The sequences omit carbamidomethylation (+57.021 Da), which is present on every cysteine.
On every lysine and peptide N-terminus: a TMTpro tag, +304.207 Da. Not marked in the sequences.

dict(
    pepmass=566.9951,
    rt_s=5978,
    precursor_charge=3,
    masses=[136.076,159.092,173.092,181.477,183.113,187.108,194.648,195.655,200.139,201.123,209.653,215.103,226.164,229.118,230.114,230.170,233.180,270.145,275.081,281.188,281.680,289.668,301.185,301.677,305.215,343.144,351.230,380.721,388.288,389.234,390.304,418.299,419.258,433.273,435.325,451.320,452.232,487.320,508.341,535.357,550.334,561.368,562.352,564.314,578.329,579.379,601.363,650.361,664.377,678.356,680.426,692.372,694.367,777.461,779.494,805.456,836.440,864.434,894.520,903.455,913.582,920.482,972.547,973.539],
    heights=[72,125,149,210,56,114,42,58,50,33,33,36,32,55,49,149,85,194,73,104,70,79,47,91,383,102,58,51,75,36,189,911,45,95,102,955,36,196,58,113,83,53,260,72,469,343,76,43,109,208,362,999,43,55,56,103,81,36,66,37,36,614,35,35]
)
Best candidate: LCNIDVTQK
ID confidence: 99%
Runners-up: nothing close
Calculated monoisotopic mass: 1697.9631 Da
Matched intensity: 68%
Bond coverage: 8 of 8
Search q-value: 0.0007
Order taken from the database: none
Peaks accounted for:
b3: 692.372
y1: 451.320
b1: 418.299
b5: 920.482
b2: 578.329
cleaved tag: 305.215
y3: 680.426
y2: 579.379
y2-NH3: 562.352
a1: 390.304
internal DV-CO: 187.108
a3: 664.377
b4: 805.456
a2: 550.334
internal CN: 275.081
y2-NH3²⁺: 281.680
y5: 894.520
y4: 779.494
internal VT-H2O: 183.113
internal ID: 229.118
a4: 777.461
y2-H2O: 561.368
internal TQ: 230.114
b5-NH3: 903.455
internal DV: 215.103
internal VT: 201.123
y1²⁺: 226.164

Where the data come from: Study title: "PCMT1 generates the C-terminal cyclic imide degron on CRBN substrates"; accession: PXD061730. Species listed for the study: Homo sapiens and Mus musculus. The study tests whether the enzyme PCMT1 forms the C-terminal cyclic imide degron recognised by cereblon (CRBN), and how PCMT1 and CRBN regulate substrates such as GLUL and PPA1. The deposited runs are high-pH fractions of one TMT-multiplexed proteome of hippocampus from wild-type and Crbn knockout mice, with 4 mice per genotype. Experimental condition: run type: fraction series; material: hippocampus; tmt channels: wild type and Crbn knockout mice (4 each); fraction: 14. Enzyme used for proteolysis: trypsin. Which instrument and fragmentation? Orbitrap Eclipse and HCD.